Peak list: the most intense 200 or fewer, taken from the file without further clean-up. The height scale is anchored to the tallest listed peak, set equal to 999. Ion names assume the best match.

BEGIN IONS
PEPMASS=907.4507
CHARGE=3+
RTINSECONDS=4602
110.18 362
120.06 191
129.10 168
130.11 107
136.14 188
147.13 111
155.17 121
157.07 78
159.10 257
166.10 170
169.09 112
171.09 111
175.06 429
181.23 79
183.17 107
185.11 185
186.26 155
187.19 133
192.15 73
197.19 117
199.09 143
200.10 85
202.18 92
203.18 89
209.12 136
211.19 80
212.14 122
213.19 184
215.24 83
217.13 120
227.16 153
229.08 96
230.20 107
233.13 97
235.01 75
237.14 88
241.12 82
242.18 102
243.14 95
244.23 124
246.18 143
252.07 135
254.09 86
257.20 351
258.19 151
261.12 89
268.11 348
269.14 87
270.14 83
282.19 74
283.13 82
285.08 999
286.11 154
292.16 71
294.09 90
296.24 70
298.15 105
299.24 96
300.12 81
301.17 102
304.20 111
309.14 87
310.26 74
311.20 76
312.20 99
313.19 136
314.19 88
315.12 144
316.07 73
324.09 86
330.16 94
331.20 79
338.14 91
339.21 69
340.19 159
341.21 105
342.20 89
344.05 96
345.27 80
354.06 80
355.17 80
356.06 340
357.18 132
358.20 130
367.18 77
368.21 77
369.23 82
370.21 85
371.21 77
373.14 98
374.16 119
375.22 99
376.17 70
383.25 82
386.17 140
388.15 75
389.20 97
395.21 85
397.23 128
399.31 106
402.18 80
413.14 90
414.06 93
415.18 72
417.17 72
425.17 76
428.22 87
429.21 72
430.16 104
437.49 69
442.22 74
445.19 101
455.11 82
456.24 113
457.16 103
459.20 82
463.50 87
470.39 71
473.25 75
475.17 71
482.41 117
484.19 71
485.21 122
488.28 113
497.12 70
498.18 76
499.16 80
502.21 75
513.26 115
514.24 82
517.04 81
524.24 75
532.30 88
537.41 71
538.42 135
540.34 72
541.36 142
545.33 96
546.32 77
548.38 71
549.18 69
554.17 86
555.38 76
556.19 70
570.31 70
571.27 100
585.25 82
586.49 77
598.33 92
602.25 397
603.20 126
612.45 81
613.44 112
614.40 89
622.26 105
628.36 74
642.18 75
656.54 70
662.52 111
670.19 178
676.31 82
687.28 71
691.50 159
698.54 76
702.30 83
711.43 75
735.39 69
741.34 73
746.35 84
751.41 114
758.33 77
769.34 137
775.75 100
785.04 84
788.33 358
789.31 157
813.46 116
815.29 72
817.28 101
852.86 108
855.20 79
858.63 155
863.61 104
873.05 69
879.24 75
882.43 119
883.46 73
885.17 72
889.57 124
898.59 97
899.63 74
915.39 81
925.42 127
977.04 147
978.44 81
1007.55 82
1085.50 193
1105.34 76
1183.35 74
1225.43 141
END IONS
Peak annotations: 110.18 -> imm. H, 120.06 -> imm. F, 157.07 -> y1-H2O, 159.10 -> imm. W, 175.06 -> y1, 257.20 -> a2, 285.08 -> b2, 338.14 -> b3-H2O, 356.06 -> b3, 413.14 -> b4, 488.28 -> y4, 498.18 -> b9++, 545.33 -> y5, 602.25 -> y6, 603.20 -> y6 iso1, 670.19 -> b6, 691.50 -> y13++, 741.34 -> a7, 769.34 -> b7, 788.33 -> y7, 789.31 -> y7 iso1, 882.43 -> b8, 883.46 -> b8 iso1, 898.59 -> b17++, 925.42 -> y8, 978.44 -> b9-NH3, 1225.43 -> y11
First choice: FHAGQEVLLTGWGVGENHWGGLAER
Assignment confidence: very strong
Molecular formula: C123H178N36O35
Theoretical neutral mass: 2719.3255 Da
Precursor mass error: +1.7 ppm
Share of listed intensity explained: 25%
Bond coverage: 15 of 24
Precursor neutral mass: 2719.330 Da

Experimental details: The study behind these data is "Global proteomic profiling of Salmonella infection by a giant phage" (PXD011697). The sample is from Salmonella phage SPN3US. The sample: material: cells; medium: M9CA medium with glucose. The proteins had been digested by trypsin. The spectra were recorded on Orbitrap Fusion Lumos. MS2 resolution: low (0.5 m/z tolerance).